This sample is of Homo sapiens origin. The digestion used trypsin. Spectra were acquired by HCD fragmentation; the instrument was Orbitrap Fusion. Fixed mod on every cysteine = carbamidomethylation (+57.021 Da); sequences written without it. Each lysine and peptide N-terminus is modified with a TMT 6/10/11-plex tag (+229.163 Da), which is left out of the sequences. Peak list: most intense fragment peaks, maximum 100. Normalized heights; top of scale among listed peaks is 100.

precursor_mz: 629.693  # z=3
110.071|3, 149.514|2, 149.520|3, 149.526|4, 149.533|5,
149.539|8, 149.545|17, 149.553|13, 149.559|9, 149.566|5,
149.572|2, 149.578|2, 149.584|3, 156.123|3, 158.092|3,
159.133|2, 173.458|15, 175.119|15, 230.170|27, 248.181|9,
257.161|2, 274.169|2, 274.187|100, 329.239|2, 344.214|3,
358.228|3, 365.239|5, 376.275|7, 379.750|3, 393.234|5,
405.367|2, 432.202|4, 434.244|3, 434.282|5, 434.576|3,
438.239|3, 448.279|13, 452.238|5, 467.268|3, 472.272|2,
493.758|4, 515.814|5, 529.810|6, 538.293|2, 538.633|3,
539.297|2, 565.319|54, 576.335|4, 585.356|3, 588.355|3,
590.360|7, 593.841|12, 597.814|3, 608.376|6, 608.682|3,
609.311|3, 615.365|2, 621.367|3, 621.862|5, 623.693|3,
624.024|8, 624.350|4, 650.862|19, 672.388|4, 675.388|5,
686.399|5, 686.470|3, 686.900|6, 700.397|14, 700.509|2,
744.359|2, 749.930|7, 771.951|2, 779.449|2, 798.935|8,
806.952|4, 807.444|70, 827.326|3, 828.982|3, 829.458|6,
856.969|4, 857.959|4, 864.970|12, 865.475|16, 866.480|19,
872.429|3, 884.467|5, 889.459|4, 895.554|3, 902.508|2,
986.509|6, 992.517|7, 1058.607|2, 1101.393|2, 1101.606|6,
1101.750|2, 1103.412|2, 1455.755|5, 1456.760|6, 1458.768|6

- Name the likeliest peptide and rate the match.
  NKGHYQNVVDVR
Match confidence: 0.99

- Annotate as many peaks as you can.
  110.071 is imm. H; 158.092 is y1-NH3; 175.119 is y1; 230.170 is tag ion; 257.161 is y2-NH3; 274.187 is y2; 344.214 is b1; 379.750 is b3++; 448.279 is b4++; 529.810 is b5++; 593.841 is b6++; 623.693 is precursor-H2O+++; 650.862 is b7++; 700.397 is b8++; 749.930 is b9++; 798.935 is b10-NH3++; 807.444 is b10++; 829.458 is y7; 895.554 is b4; 992.517 is y8; 1058.607 is b5

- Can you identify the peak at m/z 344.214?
  At m/z 344.214 the ion is b1, which denotes the first residue (N), charge 1+.